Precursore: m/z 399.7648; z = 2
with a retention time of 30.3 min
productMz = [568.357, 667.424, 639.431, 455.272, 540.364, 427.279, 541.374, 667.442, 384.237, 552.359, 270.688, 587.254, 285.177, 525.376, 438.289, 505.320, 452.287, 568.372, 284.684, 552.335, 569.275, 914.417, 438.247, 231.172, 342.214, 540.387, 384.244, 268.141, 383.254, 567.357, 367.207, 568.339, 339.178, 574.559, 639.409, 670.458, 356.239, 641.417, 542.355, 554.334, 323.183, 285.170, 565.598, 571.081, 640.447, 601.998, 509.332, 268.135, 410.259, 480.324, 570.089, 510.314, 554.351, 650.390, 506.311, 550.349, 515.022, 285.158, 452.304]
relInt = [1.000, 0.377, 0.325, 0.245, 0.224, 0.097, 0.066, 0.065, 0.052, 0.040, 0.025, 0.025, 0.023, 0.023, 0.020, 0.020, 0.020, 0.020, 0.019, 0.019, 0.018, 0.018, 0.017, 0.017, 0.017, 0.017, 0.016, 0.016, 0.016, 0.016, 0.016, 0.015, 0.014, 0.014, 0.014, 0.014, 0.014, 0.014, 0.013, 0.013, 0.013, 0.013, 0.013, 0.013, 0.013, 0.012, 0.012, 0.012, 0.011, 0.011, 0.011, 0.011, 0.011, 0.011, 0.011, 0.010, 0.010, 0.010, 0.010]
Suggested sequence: RAGVALVL
Match confidence: 65%
Also possible: GARVALVL, 15%
The fragments do not clearly separate these candidates.
Observed mass: 797.515 Da
Annotated peaks, assuming the first:
| m/z | ion |
|---|---|
| 568.357 | b6 |
| 667.424 | b7 |
| 639.431 | a7 |
| 455.272 | b5 |
| 540.364 | a6 |
| 427.279 | a5 |
| 384.237 | b4 |
| 284.684 | b6^2 |
| 438.247 | b5-NH3 |
| 231.172 | y2 |
| 268.141 | b3-NH3 |
| 367.207 | b4-NH3 |
| 285.170 | b3 |
| 650.390 | b7-NH3 |
| 550.349 | b6-H2O |

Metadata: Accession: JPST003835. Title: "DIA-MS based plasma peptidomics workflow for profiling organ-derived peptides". Organism(s): Mus musculus. Sample conditions: material: liver; extract: endogenous peptide extract. No protease was used to prepare these peptides. Spectrometer: timsTOF HT.